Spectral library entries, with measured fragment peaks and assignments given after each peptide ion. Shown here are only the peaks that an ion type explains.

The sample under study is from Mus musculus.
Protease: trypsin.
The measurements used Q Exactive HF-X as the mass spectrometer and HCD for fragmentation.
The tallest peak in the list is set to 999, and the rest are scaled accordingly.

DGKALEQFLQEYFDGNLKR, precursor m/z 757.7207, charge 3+
101.072 486 imm. Q
120.081 999 imm. F
136.076 442 imm. Y
175.120 213 y1
200.139 348 y3-NH3^2
372.188 206 b4
587.364 320 y5
702.389 342 y6
742.375 234 b7
849.461 523 y7
889.441 332 b8
986.001 202 y16^2
986.504 305 y16^2 iso1
1012.521 383 y8
1141.562 344 y9
1269.623 230 y10
Confidence: very high

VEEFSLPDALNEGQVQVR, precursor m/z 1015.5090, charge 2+
175.119 67 y1
201.123 79 a2
229.119 145 b2
259.092 140 internal EE
358.161 162 b3
402.247 79 y3
574.252 71 b5-H2O
663.344 110 y12^2
686.397 91 y6
815.437 63 y7
929.481 133 y8
1042.567 71 y9
1113.602 108 y10
1325.683 999 y12
1525.798 63 y14
Confidence: high